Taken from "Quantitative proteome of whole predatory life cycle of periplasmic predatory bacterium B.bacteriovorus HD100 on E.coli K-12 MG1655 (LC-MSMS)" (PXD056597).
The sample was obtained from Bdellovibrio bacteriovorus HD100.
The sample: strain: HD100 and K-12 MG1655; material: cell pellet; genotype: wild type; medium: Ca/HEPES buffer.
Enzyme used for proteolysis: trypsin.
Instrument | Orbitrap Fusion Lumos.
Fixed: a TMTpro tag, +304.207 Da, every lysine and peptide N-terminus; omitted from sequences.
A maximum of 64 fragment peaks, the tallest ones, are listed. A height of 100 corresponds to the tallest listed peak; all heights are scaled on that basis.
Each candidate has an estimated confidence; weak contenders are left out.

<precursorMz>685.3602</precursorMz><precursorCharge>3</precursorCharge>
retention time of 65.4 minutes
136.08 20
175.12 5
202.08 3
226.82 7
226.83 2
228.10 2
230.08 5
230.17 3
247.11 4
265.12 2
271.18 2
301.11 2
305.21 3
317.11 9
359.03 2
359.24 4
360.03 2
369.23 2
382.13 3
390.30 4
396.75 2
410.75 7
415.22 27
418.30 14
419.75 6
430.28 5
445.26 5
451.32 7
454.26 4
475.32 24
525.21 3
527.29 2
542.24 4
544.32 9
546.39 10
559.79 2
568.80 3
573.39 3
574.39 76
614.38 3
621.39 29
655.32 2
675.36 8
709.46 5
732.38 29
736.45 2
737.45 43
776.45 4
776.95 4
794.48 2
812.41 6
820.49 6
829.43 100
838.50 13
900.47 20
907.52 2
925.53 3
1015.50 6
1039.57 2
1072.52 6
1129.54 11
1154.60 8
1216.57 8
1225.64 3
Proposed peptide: IGVYTSGGDAPGMNAAIR, firm, 99%
Mods: only the fixed ones
Molecular formula: C82[13C]7H145N23[15N]2O28S
Theoretical neutral mass: 2053.0587 Da
Precursor error: +0.0 ppm
Matched intensity: 82%
Cleavages seen: 16 of 17
Neutral mass: 2053.059 Da
Order taken from the database: A16-I17
Fragment assignments:
136.08 immonium Y
175.12 y(1)
202.08 SGG internal
230.08 GGD internal
247.11 YT-H2O internal
265.12 YT internal
271.18 y(2)-NH3
301.11 GGDA internal
305.21 whole tag
317.11 SGGD internal
359.24 y(3)
390.30 a(1)
415.22 y(8)(2+)
418.30 b(1)
430.28 y(4)
475.32 b(2)
527.29 y(5)-NH3
542.24 PGMNAA internal
544.32 y(5)
546.39 a(3)
574.39 b(3)
675.36 y(6)
709.46 a(4)
732.38 y(7)
737.45 b(4)
812.41 y(8)-NH3
820.49 b(5)-H2O
829.43 y(8)
838.50 b(5)
900.47 y(9)
907.52 b(6)-H2O
925.53 b(6)
1015.50 y(10)
1039.57 b(8)
1072.52 y(11)
1129.54 y(12)
1154.60 b(9)
1216.57 y(13)
1225.64 b(10)